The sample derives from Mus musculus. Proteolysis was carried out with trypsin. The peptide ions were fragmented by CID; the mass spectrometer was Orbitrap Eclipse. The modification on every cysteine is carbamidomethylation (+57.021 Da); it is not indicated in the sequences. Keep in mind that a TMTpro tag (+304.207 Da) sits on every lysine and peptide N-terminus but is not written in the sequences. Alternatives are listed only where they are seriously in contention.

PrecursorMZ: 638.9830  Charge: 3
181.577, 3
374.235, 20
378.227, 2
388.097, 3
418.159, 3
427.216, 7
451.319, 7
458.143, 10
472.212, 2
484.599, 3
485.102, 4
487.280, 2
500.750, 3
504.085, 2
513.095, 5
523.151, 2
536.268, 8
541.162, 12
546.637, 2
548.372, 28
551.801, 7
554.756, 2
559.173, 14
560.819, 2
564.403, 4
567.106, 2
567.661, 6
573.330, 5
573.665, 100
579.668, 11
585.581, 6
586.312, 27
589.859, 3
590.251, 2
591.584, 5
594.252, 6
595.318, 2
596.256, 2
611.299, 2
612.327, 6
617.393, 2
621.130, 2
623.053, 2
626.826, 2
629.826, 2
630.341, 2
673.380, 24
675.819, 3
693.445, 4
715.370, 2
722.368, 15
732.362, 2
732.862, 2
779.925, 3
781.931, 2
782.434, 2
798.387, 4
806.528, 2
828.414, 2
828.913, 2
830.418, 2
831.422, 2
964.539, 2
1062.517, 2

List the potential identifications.
- S[Phospho]PQRFAES[Phospho]PK - 99%

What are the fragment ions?
378.23 b_4-H3PO4++; 427.22 b_4++; 451.32 y_1; 472.21 b_1; 487.28 b_6-H3PO4++; 500.75 b_5++; 536.27 b_6++; 548.37 y_2; 551.80 b_7-H3PO4++; 560.82 y_7-H3PO4++; 617.39 y_3-H3PO4; 673.38 y_9-H3PO4++; 715.37 y_3; 722.37 y_9++; 964.54 y_6-H3PO4; 1062.52 y_6

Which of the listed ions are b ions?
b1, b4, b5 and b6.

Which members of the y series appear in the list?
y1, y2, y3, y6 and y9.

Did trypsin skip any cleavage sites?
missed=1; after R4.

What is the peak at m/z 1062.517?
The ion at m/z 1062.517 is y_6, corresponding to the last 6 residues (FAESPK), charge 1+.